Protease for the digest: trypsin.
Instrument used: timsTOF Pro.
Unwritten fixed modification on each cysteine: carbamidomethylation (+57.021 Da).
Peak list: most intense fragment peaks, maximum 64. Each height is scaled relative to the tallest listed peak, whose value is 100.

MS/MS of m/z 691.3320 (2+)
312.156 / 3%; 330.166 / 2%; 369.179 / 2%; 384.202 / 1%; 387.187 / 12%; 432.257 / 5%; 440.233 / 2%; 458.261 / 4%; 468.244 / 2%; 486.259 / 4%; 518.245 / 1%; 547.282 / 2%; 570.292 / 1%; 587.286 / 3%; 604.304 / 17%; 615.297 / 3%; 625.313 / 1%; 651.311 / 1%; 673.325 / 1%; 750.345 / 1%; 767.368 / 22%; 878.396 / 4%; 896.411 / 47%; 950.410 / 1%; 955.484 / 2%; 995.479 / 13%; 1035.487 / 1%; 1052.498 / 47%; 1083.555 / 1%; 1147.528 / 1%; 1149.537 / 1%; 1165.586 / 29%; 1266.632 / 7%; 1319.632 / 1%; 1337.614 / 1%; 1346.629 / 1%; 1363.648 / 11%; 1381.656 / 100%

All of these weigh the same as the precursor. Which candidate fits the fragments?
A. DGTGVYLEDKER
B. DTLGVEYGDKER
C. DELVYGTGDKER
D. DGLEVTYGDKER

Answer: B
Match counts for b and y ions: 4 for A, 14 for B, 5 for C and 7 for D.

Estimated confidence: 99%
Fragment annotation: 312.156 [b3-18], 330.166 [b3], 369.179 [b4-18], 387.187 [b4], 432.257 [y3], 458.261 [a5], 468.244 [b5-18], 486.259 [b5], 518.245 [y9-17(2+)], 547.282 [y4], 604.304 [y5], 615.297 [b6], 750.345 [y6-17], 767.368 [y6], 878.396 [y7-18], 896.411 [y7], 950.410 [b9], 995.479 [y8], 1052.498 [y9], 1165.586 [y10], 1266.632 [y11], 1381.656 [parent]